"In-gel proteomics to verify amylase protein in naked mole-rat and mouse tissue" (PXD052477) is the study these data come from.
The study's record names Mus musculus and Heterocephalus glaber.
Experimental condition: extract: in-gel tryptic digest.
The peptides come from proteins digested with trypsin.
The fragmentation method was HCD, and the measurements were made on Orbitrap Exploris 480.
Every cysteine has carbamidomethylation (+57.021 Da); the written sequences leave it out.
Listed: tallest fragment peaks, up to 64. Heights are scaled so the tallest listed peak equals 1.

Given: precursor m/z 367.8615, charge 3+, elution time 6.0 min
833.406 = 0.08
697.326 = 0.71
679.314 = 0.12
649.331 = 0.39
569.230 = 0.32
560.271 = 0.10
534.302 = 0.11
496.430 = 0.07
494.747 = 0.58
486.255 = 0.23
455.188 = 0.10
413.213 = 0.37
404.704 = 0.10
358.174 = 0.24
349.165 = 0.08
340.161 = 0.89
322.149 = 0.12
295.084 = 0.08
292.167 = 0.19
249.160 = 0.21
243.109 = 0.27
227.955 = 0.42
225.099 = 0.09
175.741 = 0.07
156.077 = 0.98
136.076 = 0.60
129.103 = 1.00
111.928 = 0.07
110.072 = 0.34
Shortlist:
1. IYKKNDPSH: 99%
Formula: C49H76N14O15 | Theoretical neutral mass: 1100.5615 Da | Precursor error: +1.1 ppm | Explained intensity: 72% | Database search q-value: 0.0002 | Neutral mass: 1100.563 Da | Residues whose order the peaks leave open: none
Identified fragments: {"imm H": 110.072, "imm Y": 136.076, "y1": 156.077, "y2-H2O": 225.099, "y2": 243.109, "a2": 249.160, "int YK": 292.167, "y3-H2O": 322.149, "y3": 340.161, "y6^2+": 349.165, "int KND": 358.174, "y7-NH3^2+": 404.704, "y7^2+": 413.213, "y4": 455.188, "y8^2+": 494.747, "int YKKN": 534.302, "y5": 569.230, "y6-H2O": 679.314, "y6": 697.326}